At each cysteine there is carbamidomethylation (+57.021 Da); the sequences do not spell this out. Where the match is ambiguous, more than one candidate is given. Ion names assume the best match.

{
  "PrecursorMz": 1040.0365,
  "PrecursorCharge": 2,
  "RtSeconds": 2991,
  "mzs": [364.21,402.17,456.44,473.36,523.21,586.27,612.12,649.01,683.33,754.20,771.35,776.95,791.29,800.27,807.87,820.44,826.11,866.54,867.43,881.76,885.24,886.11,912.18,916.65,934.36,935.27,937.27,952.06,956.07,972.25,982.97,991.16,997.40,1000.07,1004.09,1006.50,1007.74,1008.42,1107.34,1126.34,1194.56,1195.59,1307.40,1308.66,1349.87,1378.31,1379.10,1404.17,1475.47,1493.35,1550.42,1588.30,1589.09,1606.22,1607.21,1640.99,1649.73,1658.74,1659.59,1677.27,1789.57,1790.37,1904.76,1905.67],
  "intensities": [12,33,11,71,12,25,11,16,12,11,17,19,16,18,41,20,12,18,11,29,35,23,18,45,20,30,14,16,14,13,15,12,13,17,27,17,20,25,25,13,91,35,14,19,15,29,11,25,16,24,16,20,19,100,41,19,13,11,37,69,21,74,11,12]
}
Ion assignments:
402.17 → y(3) +LNR
473.36 → y(4) +A
586.27 → y(5) +L
820.44 → y(7) +M[+31.9898]A
935.27 → y(8) +D
1107.34 → y(10) +AT
1194.56 → y(11) +S
1307.40 → y(12) +L
1550.42 → y(15) +TAA
885.24 → b(10)
972.25 → b(11) +S
1904.76 → b(20)
612.12 → b(7)-H2O
683.33 → b(8)-H2O
754.20 → b(9)-H2O
1126.34 → b(13)-H2O
1475.47 → b(16)-H2O
1659.59 → b(18)-H2O
886.11 → b(10) isotope
1195.59 → y(11) isotope
1905.67 → b(20) isotope
Peptide call: AAASLDTAALSATDM[+31.9898]ALALNR
Match confidence: 85%
PTMs: dioxidation on M15 | Elemental formula: C85H147N25O33S | Precursor mass error: +13.0 ppm | Intensity explained: 35% | Species: Mus musculus | Observed mass: 2078.058 Da

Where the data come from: Origin (species): Mus musculus. Conditions of this sample: material: heart ventricle lysate. The digest was prepared with trypsin. Instrument used: LTQ Orbitrap Discovery. Fragmentation used: CID. The fragment scans are low resolution (about ±0.5 m/z).